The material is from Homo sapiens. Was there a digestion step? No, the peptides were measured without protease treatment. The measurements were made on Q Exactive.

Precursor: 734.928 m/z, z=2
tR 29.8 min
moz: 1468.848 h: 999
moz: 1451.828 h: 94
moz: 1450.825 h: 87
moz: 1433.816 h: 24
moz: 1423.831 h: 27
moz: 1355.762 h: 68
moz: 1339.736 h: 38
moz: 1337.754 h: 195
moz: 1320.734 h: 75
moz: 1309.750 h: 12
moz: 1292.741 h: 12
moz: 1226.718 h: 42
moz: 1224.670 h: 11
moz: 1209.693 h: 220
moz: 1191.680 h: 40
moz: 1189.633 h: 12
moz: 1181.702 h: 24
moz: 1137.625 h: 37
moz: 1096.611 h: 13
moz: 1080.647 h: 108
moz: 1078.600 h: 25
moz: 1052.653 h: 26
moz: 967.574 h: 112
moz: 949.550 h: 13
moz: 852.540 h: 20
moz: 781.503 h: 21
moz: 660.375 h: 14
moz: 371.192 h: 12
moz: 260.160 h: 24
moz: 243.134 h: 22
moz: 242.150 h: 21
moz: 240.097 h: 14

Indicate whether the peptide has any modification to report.
No, none to report.

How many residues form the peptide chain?
Residues: 13.

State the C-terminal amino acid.
L/I, that is, leucine or isoleucine.

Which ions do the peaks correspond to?
y2 +QL	260.16
b7	781.50
b8 +A	852.54
b9 +D	967.57
b10 +I	1080.65
b11 +E	1209.69
b12 +Q	1337.75
y2-H2O	242.15
y2-NH3	243.13
y3-H2O	371.19
b9-H2O	949.55
b11-H2O	1191.68
b12-NH3	1320.73
b12-H2O++	660.38
a10	1052.65
a11	1181.70
a12	1309.75
precursor	1468.85

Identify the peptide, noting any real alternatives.
KPRGLTKADIEQL [0.99]

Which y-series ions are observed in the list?
y2.

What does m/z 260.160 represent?
The ion at m/z 260.160 is y2, corresponding to the last 2 residues (QL), charge 1+.

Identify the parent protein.
E3 ubiquitin-protein ligase RNF38 (RNF38, Q9H0F5), residues 434 to 446; it is shared, with other genes numbering 1.

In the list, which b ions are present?
b7, b8, b9, b10, b11 and b12.